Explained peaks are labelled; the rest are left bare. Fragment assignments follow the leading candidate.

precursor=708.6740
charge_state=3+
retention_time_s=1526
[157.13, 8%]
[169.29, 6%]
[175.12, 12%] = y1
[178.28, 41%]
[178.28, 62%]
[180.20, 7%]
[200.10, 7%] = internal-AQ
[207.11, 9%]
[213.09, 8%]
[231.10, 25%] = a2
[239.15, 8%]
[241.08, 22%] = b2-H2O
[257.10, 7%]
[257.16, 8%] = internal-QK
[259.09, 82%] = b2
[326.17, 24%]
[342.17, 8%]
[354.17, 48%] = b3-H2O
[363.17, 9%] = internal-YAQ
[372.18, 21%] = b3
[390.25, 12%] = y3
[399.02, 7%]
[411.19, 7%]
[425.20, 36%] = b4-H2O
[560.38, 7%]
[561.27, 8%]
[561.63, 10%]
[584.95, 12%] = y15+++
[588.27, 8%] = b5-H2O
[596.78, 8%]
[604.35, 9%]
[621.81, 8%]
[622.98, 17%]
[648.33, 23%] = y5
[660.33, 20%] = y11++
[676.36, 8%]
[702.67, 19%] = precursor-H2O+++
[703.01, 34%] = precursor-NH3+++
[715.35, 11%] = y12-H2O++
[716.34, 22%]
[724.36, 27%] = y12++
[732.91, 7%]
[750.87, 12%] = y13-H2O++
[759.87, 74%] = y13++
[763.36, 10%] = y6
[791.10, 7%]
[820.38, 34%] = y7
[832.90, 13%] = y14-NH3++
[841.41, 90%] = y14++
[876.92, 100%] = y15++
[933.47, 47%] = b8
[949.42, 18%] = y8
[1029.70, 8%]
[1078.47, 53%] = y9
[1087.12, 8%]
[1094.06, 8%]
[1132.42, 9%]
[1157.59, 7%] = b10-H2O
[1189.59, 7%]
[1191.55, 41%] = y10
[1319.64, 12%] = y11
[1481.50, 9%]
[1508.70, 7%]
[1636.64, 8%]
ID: EEIAYAQKIEEGDEESKR (99%)
Calculated monoisotopic mass: 2123.0019 Da
Precursor error: -0.8 ppm
Measured neutral mass: 2123.000 Da

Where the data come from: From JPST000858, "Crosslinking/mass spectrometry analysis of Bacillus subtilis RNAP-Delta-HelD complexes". The sample: organism: Bacillus subtilis; material: purified RNA polymerase complex; genotype: RNAP from helD and rpoE (delta) deletion strain; treatment: none (RNAP alone); extract: SEC-enriched crosslinked peptides; fraction: SEC fraction 9. Proteins were proteolysed with trypsin. The data come from Orbitrap Fusion Lumos.